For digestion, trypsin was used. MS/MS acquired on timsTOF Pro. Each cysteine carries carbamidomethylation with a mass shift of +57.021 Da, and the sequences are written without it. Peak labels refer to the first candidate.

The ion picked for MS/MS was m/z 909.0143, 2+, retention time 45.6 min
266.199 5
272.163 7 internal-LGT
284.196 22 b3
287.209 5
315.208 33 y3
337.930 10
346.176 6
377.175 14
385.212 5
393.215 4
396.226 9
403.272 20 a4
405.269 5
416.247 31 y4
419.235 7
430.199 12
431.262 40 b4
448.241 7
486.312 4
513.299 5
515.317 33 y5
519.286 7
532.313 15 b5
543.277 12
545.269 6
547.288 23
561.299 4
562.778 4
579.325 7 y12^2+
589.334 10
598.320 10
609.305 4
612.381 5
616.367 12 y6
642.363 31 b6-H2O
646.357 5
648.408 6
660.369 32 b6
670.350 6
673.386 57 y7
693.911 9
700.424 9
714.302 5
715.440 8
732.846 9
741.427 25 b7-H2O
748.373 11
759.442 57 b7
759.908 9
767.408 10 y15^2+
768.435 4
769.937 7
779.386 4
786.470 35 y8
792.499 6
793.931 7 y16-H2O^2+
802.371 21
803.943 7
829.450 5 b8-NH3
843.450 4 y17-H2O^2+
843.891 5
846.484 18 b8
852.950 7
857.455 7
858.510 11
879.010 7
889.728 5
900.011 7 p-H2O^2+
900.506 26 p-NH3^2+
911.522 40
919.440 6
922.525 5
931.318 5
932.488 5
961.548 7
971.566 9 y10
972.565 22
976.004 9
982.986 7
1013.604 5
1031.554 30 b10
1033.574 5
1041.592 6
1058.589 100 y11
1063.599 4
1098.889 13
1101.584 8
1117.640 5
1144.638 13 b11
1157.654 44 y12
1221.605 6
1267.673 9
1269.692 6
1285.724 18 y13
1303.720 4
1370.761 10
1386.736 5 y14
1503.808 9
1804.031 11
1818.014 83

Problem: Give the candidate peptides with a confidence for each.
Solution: LVAFTQVSNALGTVTPAK (99%)

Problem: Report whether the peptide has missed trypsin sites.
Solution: Missed cleavages: none.

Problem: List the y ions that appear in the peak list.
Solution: y3, y4, y5, y6, y7, y8, y10, y11, y12, y13, y14 and y15.